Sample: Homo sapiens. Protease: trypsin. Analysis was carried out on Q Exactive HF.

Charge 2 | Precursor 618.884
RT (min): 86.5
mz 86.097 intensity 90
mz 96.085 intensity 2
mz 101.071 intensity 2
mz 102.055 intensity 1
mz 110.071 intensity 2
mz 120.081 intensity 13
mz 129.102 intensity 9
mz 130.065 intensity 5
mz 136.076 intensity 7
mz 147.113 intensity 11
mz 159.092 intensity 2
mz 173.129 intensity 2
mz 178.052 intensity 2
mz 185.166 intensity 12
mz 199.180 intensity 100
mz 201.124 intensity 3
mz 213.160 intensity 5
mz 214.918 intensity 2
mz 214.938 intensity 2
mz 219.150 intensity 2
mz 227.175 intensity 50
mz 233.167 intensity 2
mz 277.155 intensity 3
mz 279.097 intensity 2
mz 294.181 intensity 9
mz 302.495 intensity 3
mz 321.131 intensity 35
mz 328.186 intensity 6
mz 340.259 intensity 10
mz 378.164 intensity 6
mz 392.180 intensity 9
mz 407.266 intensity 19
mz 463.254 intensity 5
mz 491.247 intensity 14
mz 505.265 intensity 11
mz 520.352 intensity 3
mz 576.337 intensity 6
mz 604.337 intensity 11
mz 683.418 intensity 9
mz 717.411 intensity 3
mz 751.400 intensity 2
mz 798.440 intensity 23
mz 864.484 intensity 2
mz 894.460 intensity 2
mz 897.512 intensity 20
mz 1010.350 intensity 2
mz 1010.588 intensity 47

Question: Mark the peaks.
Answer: 147.113: y1 +K, 294.181: y2 +F, 407.266: y3 +L, 520.352: y4 +I, 683.418: y5 +Y, 798.440: y6 +D, 897.512: y7 +V, 1010.588: y8 +L, 227.175: b2 +LI, 340.259: b3 +L, 717.411: b6 +VDY, 129.102: y1-H2O, 277.155: y2-NH3, 199.180: a2, 185.166: int(LV-CO), 213.160: int(LV), 279.097: int(DY), 328.186: int(LVD), 378.164: int(VDY), 392.180: int(DYI), 491.247: int(LVDY), 505.265: int(DYIL), 86.097: imm(L/I), 120.081: imm(F), 136.076: imm(Y)

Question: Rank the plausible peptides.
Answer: LILVDYILFK
Chance of being right: 0.99

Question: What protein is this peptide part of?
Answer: Protein Z-dependent protease inhibitor (SERPINA10, Q9UK55), residues 230 to 239.

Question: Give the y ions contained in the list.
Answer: y1, y2, y3, y4, y5, y6, y7 and y8.